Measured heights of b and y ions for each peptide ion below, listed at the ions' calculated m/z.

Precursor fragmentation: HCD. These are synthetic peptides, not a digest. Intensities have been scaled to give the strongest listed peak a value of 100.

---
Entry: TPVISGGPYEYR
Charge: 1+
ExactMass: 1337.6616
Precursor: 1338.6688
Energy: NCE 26
mz: [175.119,338.182,411.260,467.225,612.335,727.341,784.362,841.384,928.416,1001.494,1140.568,1164.557,1237.621]
h: [16.2,100.0,3.4,4.2,5.7,13.1,6.8,14.4,7.8,27.4,15.8,18.0,10.8]
annotation: ["y1","y2","b4","y3","b7","y5","y6","y7","y8","b10","y10","b11","y11"]

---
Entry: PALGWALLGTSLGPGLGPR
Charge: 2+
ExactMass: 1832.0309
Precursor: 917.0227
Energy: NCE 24
mz: [169.097,282.181,329.193,339.203,525.282,653.373,709.403,766.457,822.487,853.489,879.509,954.537,1011.558,1124.642,1237.694,1237.726,1308.763]
h: [13.7,17.1,19.9,22.2,19.3,45.7,53.2,32.3,51.0,25.9,31.2,24.4,100.0,61.3,50.1,50.1,23.6]
annotation: ["b2","b3","y3","b4","b5","y7","b7","y8","b8","y9","b9","y10","y11","y12","b13","y13","y14"]

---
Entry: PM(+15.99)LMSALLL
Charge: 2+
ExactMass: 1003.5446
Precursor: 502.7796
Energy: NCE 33
mz: [132.102,245.095,245.186,358.180,489.220,647.289,760.373]
h: [84.3,51.2,65.0,68.9,42.4,100.0,53.0]
annotation: ["y1","b2","y2","b3","b4","b6","b7"]

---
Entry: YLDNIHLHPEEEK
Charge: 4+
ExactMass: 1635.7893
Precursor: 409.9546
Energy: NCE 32
mz: [147.113,203.103,276.155,277.155,316.150,340.170,377.865,384.680,405.198,441.222,454.221,509.751,534.241,566.293,619.309,623.315,631.293,680.828,681.328,756.367,768.352,881.436,1018.495,1131.579]
h: [51.6,2.5,29.9,20.3,72.5,2.5,2.3,3.1,16.2,5.3,7.5,40.8,32.2,16.1,3.2,13.4,100.0,38.0,27.1,3.3,34.4,20.3,12.9,2.5]
annotation: ["y1","y3 2+","y2","b2","y5 2+","y8 3+","y9 3+","y6 2+","y3","y7 2+","y11 3+","y8 2+","y4","y9 2+","b5","y10 2+","y5","y11 2+","b11 2+","b6","y6","y7","y8","y9"]

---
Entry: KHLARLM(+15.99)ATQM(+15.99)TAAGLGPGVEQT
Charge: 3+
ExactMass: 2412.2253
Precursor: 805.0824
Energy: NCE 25
mz: [120.066,248.124,377.167,630.309,657.344,687.331,743.387,778.905,807.416,863.958,892.469,969.506,1019.040,1083.562]
h: [8.2,16.7,13.2,21.9,5.2,24.0,18.2,18.2,30.4,91.4,100.0,49.3,47.0,51.6]
annotation: ["y1","y2","y3","y6","b11 2+","y7","b13 2+","b14 2+","b15 2+","b16 2+","b17 2+","b19 2+","b20 2+","b21 2+"]

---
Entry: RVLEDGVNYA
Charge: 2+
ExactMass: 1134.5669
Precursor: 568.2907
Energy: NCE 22
mz: [253.118,367.161,369.261,385.214,442.235,498.303,523.767,613.330,670.352,769.420,883.463]
h: [42.7,13.0,4.0,9.8,13.8,6.8,39.1,5.5,12.2,42.2,100.0]
annotation: ["y2","y3","b3","b7 2+","b8 2+","b4","b9 2+","b5","b6","b7","b8"]

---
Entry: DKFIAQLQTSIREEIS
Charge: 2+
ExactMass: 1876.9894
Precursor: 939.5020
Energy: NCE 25
mz: [106.050,219.134,244.129,391.198,504.282,575.319,633.320,701.396,703.377,746.404,765.917,816.461,830.439,833.436,881.989,886.981,934.484,944.520,1045.568,1062.543,1175.627,1245.684,1303.685,1374.722,1487.806]
h: [1.8,3.6,11.4,18.4,18.9,12.0,17.5,5.5,9.9,4.8,5.4,17.3,52.5,12.3,14.4,100.0,18.1,7.6,6.6,21.4,18.5,4.3,14.9,18.0,3.3]
annotation: ["y1","y2","b2","b3","b4","b5","y5","b12 2+","b6","y6","b13 2+","b7","b14 2+","y7","y15 2+","b15 2+","y8","b8","b9","y9","y10","b11","y11","y12","y13"]